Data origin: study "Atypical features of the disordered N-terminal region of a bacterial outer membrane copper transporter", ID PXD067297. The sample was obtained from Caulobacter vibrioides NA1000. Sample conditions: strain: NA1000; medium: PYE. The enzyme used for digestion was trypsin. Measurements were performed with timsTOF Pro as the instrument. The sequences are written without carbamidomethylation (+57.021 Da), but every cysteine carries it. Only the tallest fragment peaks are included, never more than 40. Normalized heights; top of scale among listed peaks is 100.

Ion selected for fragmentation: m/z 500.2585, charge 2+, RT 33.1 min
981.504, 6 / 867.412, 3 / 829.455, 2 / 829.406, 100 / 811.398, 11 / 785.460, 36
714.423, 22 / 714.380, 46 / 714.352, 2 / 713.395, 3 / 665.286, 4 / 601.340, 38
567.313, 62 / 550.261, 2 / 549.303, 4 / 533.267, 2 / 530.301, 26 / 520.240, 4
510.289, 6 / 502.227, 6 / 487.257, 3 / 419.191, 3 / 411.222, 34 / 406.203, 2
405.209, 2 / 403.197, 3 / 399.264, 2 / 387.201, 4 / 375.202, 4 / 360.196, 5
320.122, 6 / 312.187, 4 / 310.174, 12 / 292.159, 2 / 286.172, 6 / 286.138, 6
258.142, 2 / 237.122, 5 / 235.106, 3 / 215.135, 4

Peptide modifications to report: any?
None.

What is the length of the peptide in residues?
Residues: 9.

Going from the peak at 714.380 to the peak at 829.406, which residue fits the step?
The interval measures 115.026 and matches aspartate (D), residue mass 115.027.

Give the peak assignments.
a3+ at 258.142, b3+ at 286.138, y2+ at 310.174, int DFG at 320.122, int FGVT at 405.209, y7-H2O++ at 406.203, y3+ at 411.222, int DFGV at 419.191, y4+ at 510.289, y5-H2O+ at 549.303, y5+ at 567.313, y6+ at 714.380, y7-H2O+ at 811.398, y7+ at 829.406

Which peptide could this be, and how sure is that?
GLDFGVTYK 0.99

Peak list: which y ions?
y2, y3, y4, y5, y6 and y7.